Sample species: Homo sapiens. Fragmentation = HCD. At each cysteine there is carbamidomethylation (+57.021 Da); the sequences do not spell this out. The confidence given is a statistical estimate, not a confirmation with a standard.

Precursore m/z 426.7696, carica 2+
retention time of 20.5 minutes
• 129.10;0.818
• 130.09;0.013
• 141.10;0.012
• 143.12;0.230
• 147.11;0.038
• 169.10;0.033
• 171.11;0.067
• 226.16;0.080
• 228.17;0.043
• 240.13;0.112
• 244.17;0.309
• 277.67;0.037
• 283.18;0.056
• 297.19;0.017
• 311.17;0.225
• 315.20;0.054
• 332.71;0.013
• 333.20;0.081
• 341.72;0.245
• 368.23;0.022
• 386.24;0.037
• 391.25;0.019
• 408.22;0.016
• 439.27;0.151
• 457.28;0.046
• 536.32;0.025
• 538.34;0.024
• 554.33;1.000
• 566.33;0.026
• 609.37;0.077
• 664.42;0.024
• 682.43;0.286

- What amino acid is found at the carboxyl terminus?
  Residue: lysine (K).

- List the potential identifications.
  1. AVKPAAAPK: 0.99

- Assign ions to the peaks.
  129.10 y1-18; 130.09 y1-17; 141.10 PA-28 internal; 143.12 a2; 147.11 y1; 169.10 PA internal; 171.11 b2; 226.16 y2-18; 228.17 VK internal; 240.13 PAA internal; 244.17 y2; 277.67 y6(2+); 297.19 y3-18; 311.17 PAAA internal; 315.20 y3; 333.20 y7-17(2+); 341.72 y7(2+); 368.23 y4-18; 386.24 y4; 391.25 y8(2+); 408.22 PAAAP internal; 457.28 y5; 538.34 b6; 554.33 y6; 609.37 b7; 682.43 y7

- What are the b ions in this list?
  b2, b6 and b7.